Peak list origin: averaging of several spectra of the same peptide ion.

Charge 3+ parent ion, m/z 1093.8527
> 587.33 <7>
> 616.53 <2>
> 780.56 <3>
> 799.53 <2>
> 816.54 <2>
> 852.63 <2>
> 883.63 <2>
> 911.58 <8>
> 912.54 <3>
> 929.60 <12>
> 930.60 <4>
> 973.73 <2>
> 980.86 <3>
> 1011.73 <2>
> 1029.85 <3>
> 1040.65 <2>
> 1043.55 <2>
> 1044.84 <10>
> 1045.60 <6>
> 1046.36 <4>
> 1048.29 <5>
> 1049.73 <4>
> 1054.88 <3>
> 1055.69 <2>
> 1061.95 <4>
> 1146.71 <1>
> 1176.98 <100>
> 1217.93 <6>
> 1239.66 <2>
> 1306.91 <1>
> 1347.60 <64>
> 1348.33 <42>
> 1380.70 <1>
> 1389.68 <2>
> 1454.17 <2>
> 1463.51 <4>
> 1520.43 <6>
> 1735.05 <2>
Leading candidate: IENDDPLMPFMQDFEDIQKDIEQLDIK - 0.60
Matched peaks: b5 = 587.33 | y5 = 616.53 | y8 = 973.73 | y17²⁺ = 1054.88 | y19²⁺ = 1176.98 | y22²⁺ = 1347.60

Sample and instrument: The biological source of the sample is Plasmodium falciparum. The fragments were produced by CID. Fragments were measured at unit resolution, so match them within 0.5 m/z.